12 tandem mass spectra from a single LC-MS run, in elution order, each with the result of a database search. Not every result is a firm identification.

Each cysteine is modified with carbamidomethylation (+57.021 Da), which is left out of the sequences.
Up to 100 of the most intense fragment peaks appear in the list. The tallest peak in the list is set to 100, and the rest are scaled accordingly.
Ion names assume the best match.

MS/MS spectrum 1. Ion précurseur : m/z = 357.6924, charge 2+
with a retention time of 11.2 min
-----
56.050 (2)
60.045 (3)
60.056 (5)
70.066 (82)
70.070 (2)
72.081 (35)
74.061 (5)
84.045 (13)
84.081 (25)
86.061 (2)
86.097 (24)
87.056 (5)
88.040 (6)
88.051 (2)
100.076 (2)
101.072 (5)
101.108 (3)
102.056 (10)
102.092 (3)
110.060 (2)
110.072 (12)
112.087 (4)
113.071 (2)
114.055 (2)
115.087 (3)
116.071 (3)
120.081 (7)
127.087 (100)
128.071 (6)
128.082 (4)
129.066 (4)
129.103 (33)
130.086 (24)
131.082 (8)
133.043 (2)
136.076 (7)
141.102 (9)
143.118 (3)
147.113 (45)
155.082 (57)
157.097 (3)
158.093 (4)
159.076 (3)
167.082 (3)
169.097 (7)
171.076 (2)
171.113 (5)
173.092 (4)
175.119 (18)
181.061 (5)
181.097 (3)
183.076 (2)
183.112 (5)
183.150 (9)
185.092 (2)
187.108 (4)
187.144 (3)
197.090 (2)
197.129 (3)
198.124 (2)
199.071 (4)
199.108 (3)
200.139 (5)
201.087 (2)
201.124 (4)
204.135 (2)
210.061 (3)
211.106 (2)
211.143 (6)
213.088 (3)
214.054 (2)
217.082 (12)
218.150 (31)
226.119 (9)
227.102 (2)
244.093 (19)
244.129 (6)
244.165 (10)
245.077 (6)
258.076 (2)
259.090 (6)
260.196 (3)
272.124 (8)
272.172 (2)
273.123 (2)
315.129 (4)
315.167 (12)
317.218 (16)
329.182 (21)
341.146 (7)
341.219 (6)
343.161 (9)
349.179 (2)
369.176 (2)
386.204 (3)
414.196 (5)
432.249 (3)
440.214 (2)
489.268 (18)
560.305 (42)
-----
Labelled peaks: 127.087 is a2, 70.066 is P immonium, 155.082 is b2, 147.113 is y1, 560.305 is y6, 72.081 is V immonium, 129.103 is y1-H2O, 218.150 is y2, 84.081 is K-NH3 immonium, 130.086 is y1-NH3, 329.182 is y7 2+, 244.093 is int(AGD), 489.268 is y5, 317.218 is y3, 343.161 is int(AGDV), 141.102 is int(PA-CO), 226.119 is b3, 272.124 is int(GDV), 341.146 is int(PAGD), 169.097 is int(PA), 88.040 is D immonium, 101.072 is int(AG-CO), 200.139 is y2-H2O, 171.113 is int(VA), 201.124 is y2-NH3, 129.066 is int(AG), 143.118 is int(VA-CO), 101.108 is K immonium, 432.249 is y4, 440.214 is int(PAGDV), 198.124 is a3, 349.179 is precursor-NH3 2+
Plausible peptides:
- GPAGDVAK | highly likely, 95%
Mass error: -0.8 ppm; Share of listed intensity explained: 66%; Bond coverage: 7 of 7; Species: Caenorhabditis elegans; Neutral mass: 713.370 Da

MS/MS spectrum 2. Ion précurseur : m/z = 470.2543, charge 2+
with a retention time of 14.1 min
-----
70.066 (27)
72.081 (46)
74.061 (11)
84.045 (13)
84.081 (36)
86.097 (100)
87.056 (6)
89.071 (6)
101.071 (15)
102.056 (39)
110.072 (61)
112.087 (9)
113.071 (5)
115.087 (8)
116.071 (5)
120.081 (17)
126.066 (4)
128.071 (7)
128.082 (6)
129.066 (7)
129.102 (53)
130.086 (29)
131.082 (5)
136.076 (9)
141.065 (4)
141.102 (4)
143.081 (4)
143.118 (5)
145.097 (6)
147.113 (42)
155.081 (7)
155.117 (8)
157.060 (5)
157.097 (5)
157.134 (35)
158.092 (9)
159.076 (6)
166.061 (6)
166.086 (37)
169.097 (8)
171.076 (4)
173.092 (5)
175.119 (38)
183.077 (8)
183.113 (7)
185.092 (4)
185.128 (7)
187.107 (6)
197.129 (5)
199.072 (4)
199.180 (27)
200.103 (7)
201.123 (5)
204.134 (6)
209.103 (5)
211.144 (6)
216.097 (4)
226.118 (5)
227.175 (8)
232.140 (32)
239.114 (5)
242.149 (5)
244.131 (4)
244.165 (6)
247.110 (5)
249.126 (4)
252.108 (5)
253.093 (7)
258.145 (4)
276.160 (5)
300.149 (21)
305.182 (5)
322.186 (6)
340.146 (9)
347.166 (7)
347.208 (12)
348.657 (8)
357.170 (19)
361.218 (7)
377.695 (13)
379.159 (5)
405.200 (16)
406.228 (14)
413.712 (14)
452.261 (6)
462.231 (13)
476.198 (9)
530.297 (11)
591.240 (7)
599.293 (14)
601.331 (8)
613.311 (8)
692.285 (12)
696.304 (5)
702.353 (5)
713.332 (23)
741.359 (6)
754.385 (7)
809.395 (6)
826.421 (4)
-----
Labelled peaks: 86.097 is L/I immonium, 110.072 is H immonium, 175.119 is y1, 199.180 is a2, 713.332 is y6, 300.149 is y5 2+, 357.170 is y6 2+, 405.200 is y7-NH3 2+, 599.293 is y5, 413.712 is y7 2+, 462.231 is y4, 347.208 is y3, 74.061 is T immonium, 112.087 is R-NH3 immonium, 158.092 is y1-NH3, 348.657 is y6-NH3 2+, 227.175 is b2, 809.395 is y7-NH3, 87.056 is N immonium, 696.304 is y6-NH3, 826.421 is y7
Plausible peptides:
- ILNHDATR | highly likely, 90%
Mass error: +0.7 ppm; Share of listed intensity explained: 34%; Bond coverage: 6 of 7; Species: Caenorhabditis elegans; Neutral mass: 938.494 Da

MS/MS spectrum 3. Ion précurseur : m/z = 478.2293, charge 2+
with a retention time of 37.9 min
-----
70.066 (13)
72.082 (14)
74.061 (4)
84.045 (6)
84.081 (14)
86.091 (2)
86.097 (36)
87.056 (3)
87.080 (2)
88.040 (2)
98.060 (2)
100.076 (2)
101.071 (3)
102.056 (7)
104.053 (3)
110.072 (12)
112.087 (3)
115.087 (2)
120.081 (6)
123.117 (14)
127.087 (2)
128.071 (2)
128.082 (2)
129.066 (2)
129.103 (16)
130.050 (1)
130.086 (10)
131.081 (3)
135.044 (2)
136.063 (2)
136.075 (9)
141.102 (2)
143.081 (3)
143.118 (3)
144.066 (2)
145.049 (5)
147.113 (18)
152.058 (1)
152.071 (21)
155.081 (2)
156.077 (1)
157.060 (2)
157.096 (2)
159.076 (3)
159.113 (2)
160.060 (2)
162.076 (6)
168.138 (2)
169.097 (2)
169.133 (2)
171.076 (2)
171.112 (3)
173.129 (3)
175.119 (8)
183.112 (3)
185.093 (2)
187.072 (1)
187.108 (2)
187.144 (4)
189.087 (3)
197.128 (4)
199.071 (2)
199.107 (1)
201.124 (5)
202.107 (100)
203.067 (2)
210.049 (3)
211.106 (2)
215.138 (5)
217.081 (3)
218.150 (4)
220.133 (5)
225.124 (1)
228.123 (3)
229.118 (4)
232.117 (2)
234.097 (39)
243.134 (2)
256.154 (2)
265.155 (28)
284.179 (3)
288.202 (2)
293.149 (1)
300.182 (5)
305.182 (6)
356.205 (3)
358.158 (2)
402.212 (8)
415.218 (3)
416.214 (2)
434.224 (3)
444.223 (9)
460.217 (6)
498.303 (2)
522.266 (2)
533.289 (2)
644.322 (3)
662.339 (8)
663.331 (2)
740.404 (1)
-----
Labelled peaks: no ion series assigned
Plausible peptides: not identified
Neutral mass: 954.444 Da

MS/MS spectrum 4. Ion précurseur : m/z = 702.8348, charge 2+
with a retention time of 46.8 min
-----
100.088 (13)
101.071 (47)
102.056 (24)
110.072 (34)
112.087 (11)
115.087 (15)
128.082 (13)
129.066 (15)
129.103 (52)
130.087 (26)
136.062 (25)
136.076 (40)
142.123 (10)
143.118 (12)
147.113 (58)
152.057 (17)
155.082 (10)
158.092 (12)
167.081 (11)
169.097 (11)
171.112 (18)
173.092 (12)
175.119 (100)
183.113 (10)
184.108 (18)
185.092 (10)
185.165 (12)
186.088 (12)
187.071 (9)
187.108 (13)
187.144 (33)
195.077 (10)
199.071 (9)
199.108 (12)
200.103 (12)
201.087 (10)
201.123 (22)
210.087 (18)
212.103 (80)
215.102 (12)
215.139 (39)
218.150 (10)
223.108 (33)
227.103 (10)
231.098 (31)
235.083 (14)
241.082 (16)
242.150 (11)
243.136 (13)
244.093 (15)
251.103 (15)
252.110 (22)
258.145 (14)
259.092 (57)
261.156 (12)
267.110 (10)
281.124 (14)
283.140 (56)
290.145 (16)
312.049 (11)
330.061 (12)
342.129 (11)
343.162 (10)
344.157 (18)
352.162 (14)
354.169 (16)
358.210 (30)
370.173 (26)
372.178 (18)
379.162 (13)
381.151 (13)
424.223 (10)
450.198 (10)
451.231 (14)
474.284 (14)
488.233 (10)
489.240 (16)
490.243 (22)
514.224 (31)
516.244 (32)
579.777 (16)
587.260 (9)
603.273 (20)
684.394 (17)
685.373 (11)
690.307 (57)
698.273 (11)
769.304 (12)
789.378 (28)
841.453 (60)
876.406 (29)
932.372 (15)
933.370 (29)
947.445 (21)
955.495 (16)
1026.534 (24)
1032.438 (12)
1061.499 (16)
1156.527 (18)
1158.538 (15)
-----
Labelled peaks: no ion series assigned
Plausible peptides: none found
Neutral mass: 1403.655 Da

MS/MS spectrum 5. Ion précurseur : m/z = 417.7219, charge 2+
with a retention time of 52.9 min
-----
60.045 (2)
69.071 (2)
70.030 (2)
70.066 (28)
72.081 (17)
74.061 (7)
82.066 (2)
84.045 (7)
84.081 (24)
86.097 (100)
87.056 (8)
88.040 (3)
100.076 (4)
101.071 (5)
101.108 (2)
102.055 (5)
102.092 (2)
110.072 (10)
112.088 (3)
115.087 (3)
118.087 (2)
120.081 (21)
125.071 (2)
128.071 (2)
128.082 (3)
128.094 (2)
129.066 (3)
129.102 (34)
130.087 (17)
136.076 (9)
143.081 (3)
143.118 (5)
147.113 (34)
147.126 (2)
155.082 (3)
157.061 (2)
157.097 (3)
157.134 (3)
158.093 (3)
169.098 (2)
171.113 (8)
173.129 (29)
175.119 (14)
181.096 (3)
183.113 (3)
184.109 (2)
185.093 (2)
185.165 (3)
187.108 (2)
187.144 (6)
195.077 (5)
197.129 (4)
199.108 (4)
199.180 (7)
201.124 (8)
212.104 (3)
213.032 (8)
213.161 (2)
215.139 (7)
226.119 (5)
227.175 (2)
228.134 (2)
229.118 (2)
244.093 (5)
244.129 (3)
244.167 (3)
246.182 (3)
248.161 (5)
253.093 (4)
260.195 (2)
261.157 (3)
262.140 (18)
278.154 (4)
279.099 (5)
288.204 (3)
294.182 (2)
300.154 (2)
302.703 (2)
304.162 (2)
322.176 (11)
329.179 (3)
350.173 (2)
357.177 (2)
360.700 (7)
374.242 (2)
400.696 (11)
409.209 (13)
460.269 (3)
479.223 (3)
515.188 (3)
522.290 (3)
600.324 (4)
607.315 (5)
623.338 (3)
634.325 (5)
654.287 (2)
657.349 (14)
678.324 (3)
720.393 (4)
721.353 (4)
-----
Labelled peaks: 86.097 is L/I immonium, 147.113 is y1, 129.102 is y1-H2O, 70.066 is P immonium, 84.081 is K-NH3 immonium, 120.081 is F immonium, 262.140 is y2, 130.087 is y1-NH3, 409.209 is y3, 87.056 is a1, 360.700 is y6 2+, 74.061 is T immonium, 195.077 is b2-NH3, 720.393 is y6, 623.338 is y5, 88.040 is D immonium, 244.129 is y2-H2O, 522.290 is y4, 212.104 is b2, 184.109 is a2, 101.108 is K immonium
Plausible peptides:
- NPTLFDK | highly likely, 95%
Mass error: +1.1 ppm; Share of listed intensity explained: 49%; Bond coverage: 6 of 6; Species: Caenorhabditis elegans; Neutral mass: 833.429 Da

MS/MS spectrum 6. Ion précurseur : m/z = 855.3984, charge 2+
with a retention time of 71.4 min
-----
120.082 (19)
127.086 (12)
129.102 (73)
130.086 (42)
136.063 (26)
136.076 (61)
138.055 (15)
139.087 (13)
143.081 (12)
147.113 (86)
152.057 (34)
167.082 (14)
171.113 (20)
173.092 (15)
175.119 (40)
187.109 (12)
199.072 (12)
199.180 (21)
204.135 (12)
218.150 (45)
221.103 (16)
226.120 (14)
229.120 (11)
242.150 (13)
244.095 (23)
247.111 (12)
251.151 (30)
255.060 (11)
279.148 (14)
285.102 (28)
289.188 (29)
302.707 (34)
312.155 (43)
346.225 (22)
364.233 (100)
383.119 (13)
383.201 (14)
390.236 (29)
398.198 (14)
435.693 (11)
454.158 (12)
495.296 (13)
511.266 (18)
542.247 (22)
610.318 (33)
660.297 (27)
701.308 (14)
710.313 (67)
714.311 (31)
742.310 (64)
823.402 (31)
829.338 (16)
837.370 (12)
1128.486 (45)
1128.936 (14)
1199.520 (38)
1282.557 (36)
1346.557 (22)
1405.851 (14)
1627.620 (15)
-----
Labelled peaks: no ion series assigned
Plausible peptides: not identified
Neutral mass: 1708.782 Da

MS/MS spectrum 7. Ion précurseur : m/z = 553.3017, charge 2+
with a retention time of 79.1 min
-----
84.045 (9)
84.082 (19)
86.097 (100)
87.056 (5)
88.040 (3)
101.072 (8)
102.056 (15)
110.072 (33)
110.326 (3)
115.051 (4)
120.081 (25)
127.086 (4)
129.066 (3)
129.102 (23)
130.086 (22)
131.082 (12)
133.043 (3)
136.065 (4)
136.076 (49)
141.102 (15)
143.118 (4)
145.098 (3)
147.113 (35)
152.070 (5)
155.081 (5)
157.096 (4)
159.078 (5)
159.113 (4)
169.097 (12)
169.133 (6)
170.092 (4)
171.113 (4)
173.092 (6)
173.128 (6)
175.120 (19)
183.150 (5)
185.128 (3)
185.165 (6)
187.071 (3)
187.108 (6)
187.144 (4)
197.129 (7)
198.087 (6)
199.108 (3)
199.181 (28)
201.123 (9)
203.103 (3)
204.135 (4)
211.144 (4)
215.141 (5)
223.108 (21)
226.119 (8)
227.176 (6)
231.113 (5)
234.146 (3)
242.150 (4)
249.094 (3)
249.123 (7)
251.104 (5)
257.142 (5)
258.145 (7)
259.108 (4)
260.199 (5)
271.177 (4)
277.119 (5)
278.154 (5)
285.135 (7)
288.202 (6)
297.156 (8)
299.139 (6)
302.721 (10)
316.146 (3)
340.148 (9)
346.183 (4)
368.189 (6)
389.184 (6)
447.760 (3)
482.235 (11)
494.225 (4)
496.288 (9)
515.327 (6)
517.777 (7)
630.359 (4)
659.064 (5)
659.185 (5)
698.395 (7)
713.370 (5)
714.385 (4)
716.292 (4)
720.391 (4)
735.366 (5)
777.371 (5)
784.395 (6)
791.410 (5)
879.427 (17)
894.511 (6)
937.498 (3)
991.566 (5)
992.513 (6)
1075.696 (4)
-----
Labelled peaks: 86.097 is L/I immonium, 147.113 is y1, 199.181 is a2, 129.102 is y1-H2O, 130.086 is y1-NH3, 84.082 is K-NH3 immonium, 879.427 is y8, 102.056 is E immonium, 84.045 is E-H2O immonium, 101.072 is Q immonium, 258.145 is int(LGS), 389.184 is y3-H2O, 368.189 is y6 2+, 992.513 is y9, 227.176 is b2, 278.154 is y2, 735.366 is y6, 494.225 is y4
Plausible peptides:
- ILGSLQSEMK | more likely than not, 75%
Neutral mass: 1104.589 Da

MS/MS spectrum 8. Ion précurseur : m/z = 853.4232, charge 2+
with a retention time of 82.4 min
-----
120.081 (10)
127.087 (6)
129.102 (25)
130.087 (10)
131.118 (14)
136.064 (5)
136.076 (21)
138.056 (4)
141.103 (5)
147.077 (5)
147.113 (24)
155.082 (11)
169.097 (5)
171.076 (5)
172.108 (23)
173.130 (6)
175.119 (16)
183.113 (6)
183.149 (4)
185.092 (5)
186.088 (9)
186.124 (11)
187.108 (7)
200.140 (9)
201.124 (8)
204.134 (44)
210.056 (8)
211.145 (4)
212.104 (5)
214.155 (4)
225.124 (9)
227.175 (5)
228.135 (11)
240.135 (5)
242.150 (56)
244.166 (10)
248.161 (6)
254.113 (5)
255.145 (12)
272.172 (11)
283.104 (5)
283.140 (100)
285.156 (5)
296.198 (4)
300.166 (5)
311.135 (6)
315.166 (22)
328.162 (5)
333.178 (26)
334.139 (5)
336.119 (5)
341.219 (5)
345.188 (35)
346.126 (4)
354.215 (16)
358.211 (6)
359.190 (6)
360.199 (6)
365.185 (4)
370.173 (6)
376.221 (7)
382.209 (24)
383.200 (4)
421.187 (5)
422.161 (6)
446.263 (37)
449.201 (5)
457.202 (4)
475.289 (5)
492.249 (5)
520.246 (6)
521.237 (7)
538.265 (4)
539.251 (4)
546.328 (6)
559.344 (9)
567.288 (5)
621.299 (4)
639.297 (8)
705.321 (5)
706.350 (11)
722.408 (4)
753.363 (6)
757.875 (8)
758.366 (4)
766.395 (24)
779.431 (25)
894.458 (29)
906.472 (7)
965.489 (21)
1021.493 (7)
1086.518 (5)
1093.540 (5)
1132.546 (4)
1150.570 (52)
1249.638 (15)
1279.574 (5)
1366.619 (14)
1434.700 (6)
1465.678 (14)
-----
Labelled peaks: no ion series assigned
Plausible peptides: unknown
Neutral mass: 1704.832 Da

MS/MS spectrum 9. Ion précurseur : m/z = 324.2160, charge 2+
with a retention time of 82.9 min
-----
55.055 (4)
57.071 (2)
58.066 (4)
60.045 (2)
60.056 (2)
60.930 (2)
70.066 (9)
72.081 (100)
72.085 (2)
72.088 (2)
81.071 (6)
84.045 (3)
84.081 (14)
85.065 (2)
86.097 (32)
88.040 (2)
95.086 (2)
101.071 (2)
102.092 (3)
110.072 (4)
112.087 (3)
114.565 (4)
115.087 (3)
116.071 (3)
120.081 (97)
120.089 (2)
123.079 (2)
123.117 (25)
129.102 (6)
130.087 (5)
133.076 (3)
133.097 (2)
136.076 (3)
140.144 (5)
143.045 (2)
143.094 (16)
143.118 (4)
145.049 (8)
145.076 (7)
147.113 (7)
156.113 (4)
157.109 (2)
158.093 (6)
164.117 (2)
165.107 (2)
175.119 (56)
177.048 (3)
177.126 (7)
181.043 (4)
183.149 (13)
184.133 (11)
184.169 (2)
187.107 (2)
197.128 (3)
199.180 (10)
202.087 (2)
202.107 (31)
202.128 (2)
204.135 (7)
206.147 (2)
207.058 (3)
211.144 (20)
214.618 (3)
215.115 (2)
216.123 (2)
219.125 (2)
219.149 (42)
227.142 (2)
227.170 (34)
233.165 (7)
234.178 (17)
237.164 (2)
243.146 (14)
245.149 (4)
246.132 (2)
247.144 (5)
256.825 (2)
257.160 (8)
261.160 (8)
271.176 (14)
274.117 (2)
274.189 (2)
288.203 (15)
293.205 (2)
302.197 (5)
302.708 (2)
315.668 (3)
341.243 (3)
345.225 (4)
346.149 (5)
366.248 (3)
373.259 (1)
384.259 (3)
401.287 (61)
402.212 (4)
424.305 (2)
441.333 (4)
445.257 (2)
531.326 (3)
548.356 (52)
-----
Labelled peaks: no ion series assigned
Plausible peptides: none found
Neutral mass: 646.417 Da

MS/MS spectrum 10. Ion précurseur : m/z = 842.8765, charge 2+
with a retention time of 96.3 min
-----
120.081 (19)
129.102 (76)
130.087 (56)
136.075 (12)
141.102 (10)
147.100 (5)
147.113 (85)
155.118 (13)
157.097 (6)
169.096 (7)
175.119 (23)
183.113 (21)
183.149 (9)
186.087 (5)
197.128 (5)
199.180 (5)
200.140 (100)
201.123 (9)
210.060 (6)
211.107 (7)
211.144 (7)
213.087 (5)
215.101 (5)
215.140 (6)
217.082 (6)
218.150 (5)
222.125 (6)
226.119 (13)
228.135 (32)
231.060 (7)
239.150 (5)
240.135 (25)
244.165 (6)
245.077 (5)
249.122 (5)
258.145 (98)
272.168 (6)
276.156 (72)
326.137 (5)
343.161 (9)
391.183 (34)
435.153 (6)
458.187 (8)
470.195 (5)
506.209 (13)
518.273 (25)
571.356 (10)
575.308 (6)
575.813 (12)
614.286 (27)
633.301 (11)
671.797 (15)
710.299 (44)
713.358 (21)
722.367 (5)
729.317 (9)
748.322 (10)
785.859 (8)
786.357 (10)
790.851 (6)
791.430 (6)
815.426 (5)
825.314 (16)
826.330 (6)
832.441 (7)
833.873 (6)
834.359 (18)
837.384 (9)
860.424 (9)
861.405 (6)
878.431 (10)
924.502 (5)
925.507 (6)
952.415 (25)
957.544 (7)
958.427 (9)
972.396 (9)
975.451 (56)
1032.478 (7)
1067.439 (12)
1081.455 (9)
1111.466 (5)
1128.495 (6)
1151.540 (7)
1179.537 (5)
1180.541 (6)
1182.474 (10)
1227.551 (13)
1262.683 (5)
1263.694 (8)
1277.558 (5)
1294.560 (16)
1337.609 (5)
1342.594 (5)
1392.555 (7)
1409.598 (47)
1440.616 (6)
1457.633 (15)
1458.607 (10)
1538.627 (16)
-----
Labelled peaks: no ion series assigned
Plausible peptides: no reliable match
Neutral mass: 1683.738 Da

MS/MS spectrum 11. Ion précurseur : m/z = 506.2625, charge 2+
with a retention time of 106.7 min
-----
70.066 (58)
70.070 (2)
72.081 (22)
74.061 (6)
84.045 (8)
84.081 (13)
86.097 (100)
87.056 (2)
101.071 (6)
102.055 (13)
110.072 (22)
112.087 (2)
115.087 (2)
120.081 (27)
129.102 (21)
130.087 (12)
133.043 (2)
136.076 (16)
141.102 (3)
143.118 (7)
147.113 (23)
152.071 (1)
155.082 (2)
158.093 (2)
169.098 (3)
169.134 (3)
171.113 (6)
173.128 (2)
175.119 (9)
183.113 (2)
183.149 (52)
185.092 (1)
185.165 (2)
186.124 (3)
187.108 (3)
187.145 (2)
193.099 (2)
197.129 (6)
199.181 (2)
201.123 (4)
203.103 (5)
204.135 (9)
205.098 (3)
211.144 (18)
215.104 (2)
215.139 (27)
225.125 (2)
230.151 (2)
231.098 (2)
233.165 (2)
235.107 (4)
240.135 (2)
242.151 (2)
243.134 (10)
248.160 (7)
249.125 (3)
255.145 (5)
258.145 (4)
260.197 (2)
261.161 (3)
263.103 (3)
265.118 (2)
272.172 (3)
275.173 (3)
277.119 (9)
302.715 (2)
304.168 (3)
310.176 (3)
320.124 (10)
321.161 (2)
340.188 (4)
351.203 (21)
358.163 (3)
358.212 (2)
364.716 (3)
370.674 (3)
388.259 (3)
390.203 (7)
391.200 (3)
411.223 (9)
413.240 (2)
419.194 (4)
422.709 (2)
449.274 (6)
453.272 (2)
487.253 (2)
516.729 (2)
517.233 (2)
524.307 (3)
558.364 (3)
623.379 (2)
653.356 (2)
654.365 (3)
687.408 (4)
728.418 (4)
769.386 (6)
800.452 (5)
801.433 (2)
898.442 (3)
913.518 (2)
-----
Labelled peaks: 86.097 is L/I immonium, 120.081 is F immonium, 215.139 is a2, 147.113 is y1, 72.081 is V immonium, 351.203 is y3, 129.102 is y1-H2O, 84.081 is K-NH3 immonium, 102.055 is E immonium, 130.087 is y1-NH3, 243.134 is b2, 320.124 is int(DFG), 204.135 is y2, 84.045 is E-H2O immonium, 769.386 is y7, 419.194 is int(DFGV), 654.365 is y6, 358.163 is b3, 186.124 is y2-H2O, 187.108 is y2-NH3, 304.168 is int(FGV), 898.442 is y8, 225.125 is b2-H2O
Plausible peptides:
- LEDFGVFGK | more likely than not, 75%
Neutral mass: 1010.510 Da

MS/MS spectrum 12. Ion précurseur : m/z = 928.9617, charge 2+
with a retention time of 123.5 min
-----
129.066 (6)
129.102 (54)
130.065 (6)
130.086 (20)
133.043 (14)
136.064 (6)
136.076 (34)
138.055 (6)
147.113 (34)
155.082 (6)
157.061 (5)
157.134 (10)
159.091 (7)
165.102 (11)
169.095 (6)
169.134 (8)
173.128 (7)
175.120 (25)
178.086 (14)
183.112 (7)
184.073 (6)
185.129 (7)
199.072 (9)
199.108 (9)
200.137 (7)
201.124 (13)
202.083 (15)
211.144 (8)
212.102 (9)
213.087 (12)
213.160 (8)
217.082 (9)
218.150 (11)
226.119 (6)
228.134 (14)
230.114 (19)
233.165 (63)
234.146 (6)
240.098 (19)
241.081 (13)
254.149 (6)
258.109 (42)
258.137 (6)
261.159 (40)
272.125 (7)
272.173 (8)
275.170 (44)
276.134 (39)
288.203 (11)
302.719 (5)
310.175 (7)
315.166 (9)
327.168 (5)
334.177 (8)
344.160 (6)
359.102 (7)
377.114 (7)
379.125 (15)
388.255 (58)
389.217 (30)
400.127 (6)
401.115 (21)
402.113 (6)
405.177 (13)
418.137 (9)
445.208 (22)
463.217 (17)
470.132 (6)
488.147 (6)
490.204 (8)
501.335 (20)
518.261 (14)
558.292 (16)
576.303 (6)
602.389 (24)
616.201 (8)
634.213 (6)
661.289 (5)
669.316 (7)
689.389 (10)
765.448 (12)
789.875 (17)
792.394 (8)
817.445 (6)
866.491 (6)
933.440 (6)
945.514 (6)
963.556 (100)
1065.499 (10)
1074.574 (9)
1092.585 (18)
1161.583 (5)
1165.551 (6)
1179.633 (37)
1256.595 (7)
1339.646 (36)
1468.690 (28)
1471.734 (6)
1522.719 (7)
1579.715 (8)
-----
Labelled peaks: no ion series assigned
Plausible peptides: unidentified
Neutral mass: 1855.909 Da

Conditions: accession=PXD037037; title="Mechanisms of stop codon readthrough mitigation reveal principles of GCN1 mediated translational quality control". The study covers Caenorhabditis elegans and Homo sapiens. Proteins were subjected to digestion with trypsin. Spectra from Q Exactive HF, fragmentation method HCD.